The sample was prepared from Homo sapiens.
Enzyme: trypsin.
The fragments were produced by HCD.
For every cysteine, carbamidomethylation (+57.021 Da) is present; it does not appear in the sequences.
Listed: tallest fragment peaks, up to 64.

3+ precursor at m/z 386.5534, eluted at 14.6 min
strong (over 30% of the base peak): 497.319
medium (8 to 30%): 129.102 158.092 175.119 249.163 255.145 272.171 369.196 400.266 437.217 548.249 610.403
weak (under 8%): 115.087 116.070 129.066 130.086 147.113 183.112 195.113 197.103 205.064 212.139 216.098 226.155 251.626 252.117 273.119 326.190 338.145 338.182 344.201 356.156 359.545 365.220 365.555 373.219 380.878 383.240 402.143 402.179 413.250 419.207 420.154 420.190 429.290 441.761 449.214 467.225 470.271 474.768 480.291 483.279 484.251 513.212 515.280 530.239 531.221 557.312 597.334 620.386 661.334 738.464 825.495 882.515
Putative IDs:
- KM[Oxidation]GSQLPKPR: 99%
PTMs: oxidation on M2
Monoisotopic mass: 1156.6387 Da
Precursor mass error: -0.3 ppm
Cleavages seen: 9 of 9
From protein: Fetal and adult testis-expressed transcript protein (FATE1, Q969F0)
Protein's organism: Homo sapiens
Neutral mass: 1156.638 Da
Order not shown by the fragments: none
Assignments: y(1)-NH3 158.092, y(1) 175.119, internal M[Oxidation]G 205.064, b(2)-CH4SO 212.139, internal SQ 216.098, internal PK 226.155, y(4)(2+) 249.163, y(2)-NH3 255.145, y(2) 272.171, internal GSQ 273.119, precursor-CH4SO(3+) 365.220, precursor-CH4SO(3+) isotope 365.555, precursor-NH3(3+) 380.878, y(3)-NH3 383.240, y(3) 400.266, b(4)-H2O 402.179, y(7)(2+) 413.250, internal M[Oxidation]GSQ 420.154, b(4) 420.190, y(8)(2+) 441.761, y(4)-NH3 480.291, y(9)-CH4SO(2+) 483.279, b(5)-CH4SO 484.251, y(4) 497.319, y(9)(2+) 515.280, b(5)-H2O 530.239, b(5)-NH3 531.221, b(5) 548.249, b(6)-CH4SO 597.334, y(5) 610.403, b(6) 661.334, y(6) 738.464, y(7) 825.495, y(8) 882.515